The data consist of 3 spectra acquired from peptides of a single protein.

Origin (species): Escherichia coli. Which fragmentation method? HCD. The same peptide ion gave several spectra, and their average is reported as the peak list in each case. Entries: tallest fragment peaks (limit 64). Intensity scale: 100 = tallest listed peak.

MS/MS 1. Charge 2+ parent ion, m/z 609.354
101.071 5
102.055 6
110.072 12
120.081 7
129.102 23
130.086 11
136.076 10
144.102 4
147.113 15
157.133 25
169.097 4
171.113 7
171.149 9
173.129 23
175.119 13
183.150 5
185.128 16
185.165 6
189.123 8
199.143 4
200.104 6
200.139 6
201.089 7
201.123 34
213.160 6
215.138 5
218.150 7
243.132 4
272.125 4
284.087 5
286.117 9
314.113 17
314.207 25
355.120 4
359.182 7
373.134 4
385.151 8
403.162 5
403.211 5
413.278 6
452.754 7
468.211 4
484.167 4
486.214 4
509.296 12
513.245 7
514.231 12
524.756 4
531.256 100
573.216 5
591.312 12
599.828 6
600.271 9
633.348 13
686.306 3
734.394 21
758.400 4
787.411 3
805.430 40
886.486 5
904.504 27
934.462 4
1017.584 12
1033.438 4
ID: SIIVATGAKW(+15.99)R
P(correct): 99%
Assigned peaks: a2 at 173.13 | y1 at 175.12 | b2 at 201.12 | b3 at 314.21 | y2-H2O at 359.18 | b4 at 413.28 | y8++ at 452.75 | y9++ at 509.30 | y5 at 633.35 | y6 at 734.39 | y7 at 805.43 | y8-H2O at 886.49 | y8 at 904.50 | y9 at 1017.58

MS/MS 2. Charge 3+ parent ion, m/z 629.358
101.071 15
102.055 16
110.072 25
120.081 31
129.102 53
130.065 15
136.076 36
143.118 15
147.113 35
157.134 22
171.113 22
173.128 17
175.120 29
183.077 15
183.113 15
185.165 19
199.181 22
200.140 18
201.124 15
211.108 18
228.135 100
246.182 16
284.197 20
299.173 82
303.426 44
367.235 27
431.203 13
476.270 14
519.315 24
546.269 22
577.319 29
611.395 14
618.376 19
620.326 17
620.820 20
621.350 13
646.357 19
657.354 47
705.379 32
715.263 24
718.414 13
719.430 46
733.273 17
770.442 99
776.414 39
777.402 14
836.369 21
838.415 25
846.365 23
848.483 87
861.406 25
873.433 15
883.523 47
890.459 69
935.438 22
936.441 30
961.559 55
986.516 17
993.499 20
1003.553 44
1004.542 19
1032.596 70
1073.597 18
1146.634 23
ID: SLKNVDIILNAQTTEVK
P(correct): 99%
Assigned peaks: imm(Q) at 101.07 | imm(E) at 102.06 | y1-H2O at 129.10 | y1 at 147.11 | a2 at 173.13 | b2-H2O at 183.11 | b2 at 201.12 | y2 at 246.18 | int(LNA) at 299.17 | y4 at 476.27 | y5 at 577.32 | b6 at 657.35 | y6 at 705.38 | b7 at 770.44 | y7 at 776.41 | y8-NH3 at 873.43 | b8 at 883.52 | y8 at 890.46 | y9-NH3 at 986.52 | y9 at 1003.55 | y9 M+1 at 1004.54

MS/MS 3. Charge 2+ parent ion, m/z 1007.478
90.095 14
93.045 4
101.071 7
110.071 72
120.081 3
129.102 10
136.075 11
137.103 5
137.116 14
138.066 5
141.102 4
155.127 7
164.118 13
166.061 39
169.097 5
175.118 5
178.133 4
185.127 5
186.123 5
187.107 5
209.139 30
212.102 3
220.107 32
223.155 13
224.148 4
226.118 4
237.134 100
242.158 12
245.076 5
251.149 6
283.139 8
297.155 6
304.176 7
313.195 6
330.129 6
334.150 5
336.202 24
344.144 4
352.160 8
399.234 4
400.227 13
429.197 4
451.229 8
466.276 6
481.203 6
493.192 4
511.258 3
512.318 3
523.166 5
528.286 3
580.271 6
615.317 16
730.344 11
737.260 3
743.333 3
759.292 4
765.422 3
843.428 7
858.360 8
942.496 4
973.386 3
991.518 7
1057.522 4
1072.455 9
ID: VHVDEYDVDVIDSQSASK(+8.01)
P(correct): 99%
Assigned peaks: imm(Q) at 101.07 | imm(H) at 110.07 | imm(Y) at 136.08 | y1-H2O at 137.12 | y1 at 155.13 | a2 at 209.14 | y2-H2O at 224.15 | b2 at 237.13 | y2 at 242.16 | int(DE) at 245.08 | y3 at 313.20 | int(DVD) at 330.13 | b3 at 336.20 | int(VDE) at 344.14 | int(HVD) at 352.16 | y4 at 400.23 | int(DVDV) at 429.20 | b4 at 451.23 | int(HVDE) at 481.20 | int(YDVD) at 493.19 | y5-NH3 at 511.26 | int(DEYD) at 523.17 | y5 at 528.29 | b5 at 580.27 | y6 at 615.32 | y7 at 730.34 | b6 at 743.33 | y8 at 843.43 | b7 at 858.36 | y9 at 942.50 | y10 at 1057.52 | b9 at 1072.46

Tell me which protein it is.
Alkyl hydroperoxide reductase subunit F (ahpF, P35340).

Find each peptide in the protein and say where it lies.
VHVDEYDVDVIDSQSASK (275-292), SIIVATGAKWR (317-327), SLKNVDIILNAQTTEVK (402-418).

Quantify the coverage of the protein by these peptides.
Coverage = 46/521 residues = 9%.